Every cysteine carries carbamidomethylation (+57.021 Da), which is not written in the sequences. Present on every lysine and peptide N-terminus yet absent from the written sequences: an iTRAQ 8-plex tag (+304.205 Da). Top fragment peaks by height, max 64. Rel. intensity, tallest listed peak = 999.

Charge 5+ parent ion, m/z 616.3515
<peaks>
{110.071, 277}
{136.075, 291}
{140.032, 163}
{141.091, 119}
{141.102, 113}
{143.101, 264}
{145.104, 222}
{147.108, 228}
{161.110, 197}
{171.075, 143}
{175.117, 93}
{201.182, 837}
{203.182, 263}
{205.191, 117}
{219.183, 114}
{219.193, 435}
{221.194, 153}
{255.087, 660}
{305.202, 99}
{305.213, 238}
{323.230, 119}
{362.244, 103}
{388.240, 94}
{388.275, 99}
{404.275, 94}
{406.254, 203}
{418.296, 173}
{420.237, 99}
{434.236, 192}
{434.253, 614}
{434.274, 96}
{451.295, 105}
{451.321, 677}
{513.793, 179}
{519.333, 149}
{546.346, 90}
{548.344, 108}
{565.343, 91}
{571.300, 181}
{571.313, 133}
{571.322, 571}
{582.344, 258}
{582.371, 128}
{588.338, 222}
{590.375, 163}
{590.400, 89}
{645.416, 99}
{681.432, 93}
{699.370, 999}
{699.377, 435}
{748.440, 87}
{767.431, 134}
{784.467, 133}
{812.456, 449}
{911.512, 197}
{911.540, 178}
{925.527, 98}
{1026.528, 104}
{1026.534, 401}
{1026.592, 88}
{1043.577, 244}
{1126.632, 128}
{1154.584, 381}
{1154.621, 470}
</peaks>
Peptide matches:
* EHQIVDQLVGPSLKDEVMK (99%)
Elemental formula: C115[13C]21H229N34[15N]3O40S
Monoisotopic mass: 3076.7359 Da
Mass error: -4.8 ppm
Intensity explained: 33%
Stretches of unproven order: L8-E16, V17-M18
Peak assignments: {"451.321": "y1 +K", "681.432": "y3 +VM", "1026.592": "y13 2+", "434.253": "b1 +E", "571.313": "b2 +H", "699.370": "b3 +Q", "812.456": "b4 +I", "911.512": "b5 +V", "1026.534": "b6 +D", "1154.621": "b7 +Q", "565.343": "y2-NH3", "406.254": "a1", "110.071": "imm. H", "305.213": "intact tag"}

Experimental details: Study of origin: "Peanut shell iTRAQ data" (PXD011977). Sample from Arachis hypogaea. Sample details: run type: fraction series; material: shell; extract: high-pH reversed-phase peptide fraction; itraq channels: mixed treatment conditions. Proteins were digested with trypsin. The mass spectrometer used for acquisition was TripleTOF 5600.